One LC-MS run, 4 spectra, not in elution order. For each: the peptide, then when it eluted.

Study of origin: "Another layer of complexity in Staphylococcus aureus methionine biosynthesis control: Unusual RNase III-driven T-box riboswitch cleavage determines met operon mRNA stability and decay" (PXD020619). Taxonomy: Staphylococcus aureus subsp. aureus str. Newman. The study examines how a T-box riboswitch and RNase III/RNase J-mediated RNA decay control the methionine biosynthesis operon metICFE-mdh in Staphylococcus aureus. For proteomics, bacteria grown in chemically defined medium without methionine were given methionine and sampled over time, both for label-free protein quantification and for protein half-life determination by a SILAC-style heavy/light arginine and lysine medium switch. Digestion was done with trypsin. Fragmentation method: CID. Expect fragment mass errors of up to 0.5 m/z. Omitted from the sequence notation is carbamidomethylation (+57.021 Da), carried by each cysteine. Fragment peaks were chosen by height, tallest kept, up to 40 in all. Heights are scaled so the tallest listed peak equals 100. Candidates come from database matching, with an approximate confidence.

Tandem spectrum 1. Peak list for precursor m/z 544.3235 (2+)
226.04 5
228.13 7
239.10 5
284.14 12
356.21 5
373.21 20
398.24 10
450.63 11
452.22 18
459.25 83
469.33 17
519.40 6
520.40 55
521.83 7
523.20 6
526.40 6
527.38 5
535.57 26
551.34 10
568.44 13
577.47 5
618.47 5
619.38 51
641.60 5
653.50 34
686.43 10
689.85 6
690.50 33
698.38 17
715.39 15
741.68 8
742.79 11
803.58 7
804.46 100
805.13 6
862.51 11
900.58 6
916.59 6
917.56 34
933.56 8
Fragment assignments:
y7: 804.46
y8 2+: 459.25
y4: 520.40
y5: 619.38
y8: 917.56
y6: 690.50
parent-H2O 2+: 535.57
y3: 373.21
b5-NH3: 452.22
b5: 469.33
b7-NH3: 698.38
b7: 715.39
b6: 568.44
b3: 284.14
b8: 862.51
b6-NH3: 551.34
b4: 398.24
b9: 933.56
b9-NH3: 916.59
y8-NH3: 900.58
y3-NH3: 356.21
y2: 226.04
Best candidate: GLINAVFFAK[Label:13C(6)15N(2)], 0.99
RT: 107.0 min

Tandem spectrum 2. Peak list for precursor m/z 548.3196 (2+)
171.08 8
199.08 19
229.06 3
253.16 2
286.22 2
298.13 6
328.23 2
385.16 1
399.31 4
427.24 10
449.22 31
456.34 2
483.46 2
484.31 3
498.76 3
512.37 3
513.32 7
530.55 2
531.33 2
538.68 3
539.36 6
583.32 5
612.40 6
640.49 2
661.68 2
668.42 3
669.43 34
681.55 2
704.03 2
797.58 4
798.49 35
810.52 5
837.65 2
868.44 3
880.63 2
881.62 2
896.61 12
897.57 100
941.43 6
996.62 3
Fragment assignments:
y8: 897.57
y7: 798.49
y6: 669.43
y8 2+: 449.22
b2: 199.08
b4: 427.24
a2: 171.08
y4: 513.32
y5: 612.40
parent-H2O 2+: 539.36
b9: 941.43
b8: 810.52
b6: 583.32
y9: 996.62
b5: 484.31
y9 2+: 498.76
y2: 286.22
a5: 456.34
Best candidate: VVVEGVNIMK[Label:13C(6)15N(2)], 0.99
RT: 72.8 min

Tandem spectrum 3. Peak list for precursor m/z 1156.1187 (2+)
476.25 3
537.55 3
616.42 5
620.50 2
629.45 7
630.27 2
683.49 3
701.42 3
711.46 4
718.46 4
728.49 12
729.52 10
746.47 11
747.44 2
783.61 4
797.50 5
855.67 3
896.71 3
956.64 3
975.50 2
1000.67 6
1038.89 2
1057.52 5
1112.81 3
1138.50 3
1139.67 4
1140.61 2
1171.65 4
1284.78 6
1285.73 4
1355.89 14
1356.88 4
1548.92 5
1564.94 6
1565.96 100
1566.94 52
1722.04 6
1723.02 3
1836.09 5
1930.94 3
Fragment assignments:
y14: 1565.96
y14 13C: 1566.94
y12 or b14: 1355.89
b8-H2O: 728.49
b8: 746.47
b7-H2O: 629.45
y11: 1284.78
y16: 1722.04
y17: 1836.09
y14-NH3: 1548.92
y9: 1057.52
y14 2+: 783.61
a8: 718.46
y10: 1171.65
y11 13C: 1285.73
b5: 476.25
y16 13C: 1723.02
b19: 1930.94
y7: 855.67
b8 13C: 747.44
Best candidate: SFAGINGVPIALNTTDTEEIIK[Label:13C(6)15N(2)], 0.99
RT: 121.8 min

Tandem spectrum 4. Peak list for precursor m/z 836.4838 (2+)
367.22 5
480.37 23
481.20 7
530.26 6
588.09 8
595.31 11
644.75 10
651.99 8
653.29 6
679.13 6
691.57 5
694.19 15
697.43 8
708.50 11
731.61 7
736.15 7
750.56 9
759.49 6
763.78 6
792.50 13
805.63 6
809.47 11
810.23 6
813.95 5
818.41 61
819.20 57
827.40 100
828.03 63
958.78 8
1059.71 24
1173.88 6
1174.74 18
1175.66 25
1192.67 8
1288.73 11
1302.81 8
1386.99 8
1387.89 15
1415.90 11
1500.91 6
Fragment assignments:
b10-NH3: 1175.66
y9: 1059.71
y4: 480.37
y10: 1174.74
b12-NH3: 1387.89
y12: 1415.90
b5-H2O: 595.31
y12 2+: 708.50
b7-H2O: 809.47
b11-NH3: 1288.73
b13-H2O 2+: 750.56
y10 2+: 588.09
y11 2+: 651.99
y11: 1302.81
b10: 1192.67
y8: 958.78
b6-NH3: 697.43
y6: 731.61
b13-NH3: 1500.91
b13 2+: 759.49
y3: 367.22
Best candidate: QQIQDTLNK[Label:13C(6)15N(2)]DIVIK[Label:13C(6)15N(2)], 0.99
RT: 73.2 min